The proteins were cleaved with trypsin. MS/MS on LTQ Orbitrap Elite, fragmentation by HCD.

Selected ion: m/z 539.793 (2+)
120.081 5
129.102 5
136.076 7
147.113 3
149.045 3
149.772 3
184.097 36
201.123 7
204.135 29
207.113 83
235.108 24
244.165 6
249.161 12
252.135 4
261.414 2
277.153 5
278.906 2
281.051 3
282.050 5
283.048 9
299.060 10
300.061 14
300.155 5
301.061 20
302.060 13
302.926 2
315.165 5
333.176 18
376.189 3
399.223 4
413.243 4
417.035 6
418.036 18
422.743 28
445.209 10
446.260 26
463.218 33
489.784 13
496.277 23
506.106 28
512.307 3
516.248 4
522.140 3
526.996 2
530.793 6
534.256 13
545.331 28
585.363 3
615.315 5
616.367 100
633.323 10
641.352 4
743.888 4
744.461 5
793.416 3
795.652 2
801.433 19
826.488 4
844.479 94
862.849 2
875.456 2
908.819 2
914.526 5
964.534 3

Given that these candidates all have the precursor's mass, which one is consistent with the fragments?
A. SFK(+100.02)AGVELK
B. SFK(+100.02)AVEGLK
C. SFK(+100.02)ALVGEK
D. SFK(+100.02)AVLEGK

D: SFK(+100.02)AVLEGK.

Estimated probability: 90%
Labelled peaks:
- 120.081: imm(F)
- 129.102: y1-H2O
- 147.113: y1
- 204.135: y2
- 207.113: a2
- 235.108: b2
- 300.155: internal K(+100.02)A
- 315.165: y3-H2O
- 333.176: y3
- 376.189: internal FK(+100.02)
- 399.223: internal K(+100.02)AV
- 413.243: internal AVLE
- 422.743: y7++
- 445.209: b3-H2O
- 446.260: y4
- 463.218: b3
- 496.277: y8++
- 512.307: internal K(+100.02)AVL
- 516.248: b4-H2O
- 530.793: precursor-H2O++
- 534.256: b4
- 545.331: y5
- 615.315: b5-H2O
- 616.367: y6
- 633.323: b5
- 844.479: y7
- 875.456: b7